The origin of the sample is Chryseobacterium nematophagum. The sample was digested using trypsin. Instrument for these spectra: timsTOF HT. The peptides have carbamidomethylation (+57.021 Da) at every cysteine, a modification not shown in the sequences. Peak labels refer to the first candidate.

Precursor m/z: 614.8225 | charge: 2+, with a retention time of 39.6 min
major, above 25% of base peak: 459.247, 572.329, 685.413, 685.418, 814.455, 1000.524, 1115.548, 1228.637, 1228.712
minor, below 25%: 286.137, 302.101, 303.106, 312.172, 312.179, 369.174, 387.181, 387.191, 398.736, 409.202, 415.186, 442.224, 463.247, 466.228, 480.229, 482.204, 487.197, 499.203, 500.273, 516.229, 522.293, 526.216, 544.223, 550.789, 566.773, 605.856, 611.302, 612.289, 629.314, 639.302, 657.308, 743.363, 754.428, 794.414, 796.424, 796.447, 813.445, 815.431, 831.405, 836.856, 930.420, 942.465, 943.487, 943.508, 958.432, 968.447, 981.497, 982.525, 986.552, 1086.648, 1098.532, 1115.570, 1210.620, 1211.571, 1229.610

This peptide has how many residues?
10 residues in total.

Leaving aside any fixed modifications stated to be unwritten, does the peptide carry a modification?
No.

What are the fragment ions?
y2 (312.179) | y3 (459.247) | y4 (572.329) | y5 (685.413) | y6 (814.455) | y7 (943.508) | y8 (1000.524) | y9 (1115.548) | b3 (286.137) | b4 (415.186) | b5 (544.223) | b6 (657.308) | y3-17 (442.224) | y6-18 (796.447) | y7-18^2 (463.247) | y8-18 (982.525) | y9-17 (1098.532) | b5-18 (526.216) | b6-18 (639.302) | a5 (516.229) | a6 (629.314) | precursor (1228.637) | internal-DGE (302.101)

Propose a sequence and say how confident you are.
LDGEELLFHR
Chance of being right: 99%
Also possible: n/a